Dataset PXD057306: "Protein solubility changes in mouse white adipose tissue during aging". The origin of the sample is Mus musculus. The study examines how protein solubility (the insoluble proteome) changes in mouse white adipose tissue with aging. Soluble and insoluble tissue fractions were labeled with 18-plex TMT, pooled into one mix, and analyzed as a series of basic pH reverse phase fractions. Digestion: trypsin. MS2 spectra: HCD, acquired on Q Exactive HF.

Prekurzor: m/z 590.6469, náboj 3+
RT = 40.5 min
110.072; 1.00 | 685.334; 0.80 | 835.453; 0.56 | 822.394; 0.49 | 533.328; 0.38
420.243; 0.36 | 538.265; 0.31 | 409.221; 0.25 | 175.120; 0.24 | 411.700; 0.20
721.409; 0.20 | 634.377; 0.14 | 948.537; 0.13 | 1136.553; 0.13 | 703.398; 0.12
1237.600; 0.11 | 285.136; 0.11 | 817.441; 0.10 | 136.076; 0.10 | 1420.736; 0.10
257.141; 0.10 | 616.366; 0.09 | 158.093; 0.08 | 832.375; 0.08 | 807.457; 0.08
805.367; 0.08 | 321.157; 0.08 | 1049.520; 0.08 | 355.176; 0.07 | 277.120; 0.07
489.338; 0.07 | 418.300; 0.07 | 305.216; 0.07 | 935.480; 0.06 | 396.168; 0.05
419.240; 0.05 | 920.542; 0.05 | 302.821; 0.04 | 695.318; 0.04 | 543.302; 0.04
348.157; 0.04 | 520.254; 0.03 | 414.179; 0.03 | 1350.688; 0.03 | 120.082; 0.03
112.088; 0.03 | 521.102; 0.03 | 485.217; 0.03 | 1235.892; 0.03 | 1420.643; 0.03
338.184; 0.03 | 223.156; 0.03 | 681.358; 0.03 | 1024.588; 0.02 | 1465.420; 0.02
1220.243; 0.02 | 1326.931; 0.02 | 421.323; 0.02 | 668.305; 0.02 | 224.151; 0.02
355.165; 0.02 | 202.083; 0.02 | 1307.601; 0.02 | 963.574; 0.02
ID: (+304.21)-DITSNIHFEAYR, secure
PTMs: a TMTpro tag on the N-terminus; Calculated monoisotopic mass: 1768.9069 Da; Explained intensity: 89%; Backbone bonds with an ion: 11 of 11; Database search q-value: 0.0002; From protein: Septin-9 (Septin9, Q80UG5); Protein's organism: Mus musculus; Precursor neutral mass: 1768.919 Da; Order not shown by the fragments: none
Identified fragments:
175.120	y1
338.184	y2
409.221	y3
538.265	y4
685.334	y5
822.394	y6
411.700	y6^2
935.480	y7
1049.520	y8
1136.553	y9
1237.600	y10
1350.688	y11
420.243	b1
533.328	b2
634.377	b3
721.409	b4
835.453	b5
948.537	b6
543.302	b7^2
681.358	b9^2
158.093	y1-NH3
321.157	y2-NH3
520.254	y4-H2O
668.305	y5-NH3
805.367	y6-NH3
616.366	b3-H2O
703.398	b4-H2O
817.441	b5-H2O
807.457	a5
920.542	a6
202.083	SN internal
257.141	HF-CO internal
277.120	FE internal
285.136	HF internal
348.157	FEA internal
396.168	HFE-H2O internal
414.179	HFE internal
485.217	HFEA internal
110.072	imm(H)
112.088	imm(R-NH3)
120.082	imm(F)
136.076	imm(Y)
305.216	intact tag